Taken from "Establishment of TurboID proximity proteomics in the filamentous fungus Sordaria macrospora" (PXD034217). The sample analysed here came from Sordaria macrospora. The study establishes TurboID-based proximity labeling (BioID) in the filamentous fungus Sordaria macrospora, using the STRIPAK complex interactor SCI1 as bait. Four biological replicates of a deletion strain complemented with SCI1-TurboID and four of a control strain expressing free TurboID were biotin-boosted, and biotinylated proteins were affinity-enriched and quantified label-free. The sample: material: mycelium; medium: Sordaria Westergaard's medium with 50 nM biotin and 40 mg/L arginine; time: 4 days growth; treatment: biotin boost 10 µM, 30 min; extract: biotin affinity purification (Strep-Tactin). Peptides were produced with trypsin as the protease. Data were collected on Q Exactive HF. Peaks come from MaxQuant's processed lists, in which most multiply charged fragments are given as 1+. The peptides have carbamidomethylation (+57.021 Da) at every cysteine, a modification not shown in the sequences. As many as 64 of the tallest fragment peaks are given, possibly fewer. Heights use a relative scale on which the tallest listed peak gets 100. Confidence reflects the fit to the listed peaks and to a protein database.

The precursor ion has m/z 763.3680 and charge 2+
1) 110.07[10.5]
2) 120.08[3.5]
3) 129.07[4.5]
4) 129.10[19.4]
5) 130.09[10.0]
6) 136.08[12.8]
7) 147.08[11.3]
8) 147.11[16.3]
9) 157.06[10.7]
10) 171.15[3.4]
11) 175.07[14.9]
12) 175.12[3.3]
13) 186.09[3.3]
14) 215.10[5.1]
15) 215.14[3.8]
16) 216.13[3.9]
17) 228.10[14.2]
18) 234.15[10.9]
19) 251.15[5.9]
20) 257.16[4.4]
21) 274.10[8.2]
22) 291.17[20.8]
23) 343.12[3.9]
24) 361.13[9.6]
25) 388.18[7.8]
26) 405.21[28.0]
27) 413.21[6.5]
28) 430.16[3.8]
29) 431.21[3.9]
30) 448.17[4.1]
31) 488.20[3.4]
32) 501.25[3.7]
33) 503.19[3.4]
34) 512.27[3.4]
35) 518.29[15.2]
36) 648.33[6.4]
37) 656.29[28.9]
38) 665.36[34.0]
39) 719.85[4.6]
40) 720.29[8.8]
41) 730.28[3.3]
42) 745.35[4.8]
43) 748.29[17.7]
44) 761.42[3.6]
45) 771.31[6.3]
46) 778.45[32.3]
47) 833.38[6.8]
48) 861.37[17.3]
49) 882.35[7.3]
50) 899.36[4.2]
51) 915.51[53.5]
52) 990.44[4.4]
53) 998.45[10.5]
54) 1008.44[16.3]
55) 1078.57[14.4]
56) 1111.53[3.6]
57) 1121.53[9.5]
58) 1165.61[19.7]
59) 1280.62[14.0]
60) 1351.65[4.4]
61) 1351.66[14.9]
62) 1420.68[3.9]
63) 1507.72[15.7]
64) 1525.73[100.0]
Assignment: SSADSYHLFINGSK (very high, 99%)
Modifications: none
Chemical formula: C67H100N18O23
Error: +0.4 ppm
Matched intensity: 81%
Cleavages seen: 13 of 13
Protein: Biotin carboxylase (SMACR_09567, A0A8S8ZG96)
Position in protein: 629-642
Residues whose order the peaks leave open: none
Fragment annotation: imm H (110.07), imm F (120.08), y1-H2O (129.10), y1-NH3 (130.09), imm Y (136.08), a2 (147.08), y1 (147.11), b2-H2O (157.06), b2 (175.07), y2-H2O (216.13), b3-H2O (228.10), y2 (234.15), internal HL (251.15), internal SAD (274.10), y3 (291.17), b4-H2O (343.12), b4 (361.13), y4-NH3 (388.18), y4 (405.21), b5-H2O (430.16), b5 (448.17), internal DSYH (503.19), y5 (518.29), y6 (665.36), y13++ (719.85), b7-H2O (730.28), b7 (748.29), y7-NH3 (761.42), y7 (778.45), a8 (833.38), b8 (861.37), y8 (915.51), b9-H2O (990.44), b9 (1008.44), y9 (1078.57), b10 (1121.53), y10 (1165.61), y11 (1280.62), y12 (1351.66), y13-H2O (1420.68), parent (1525.73)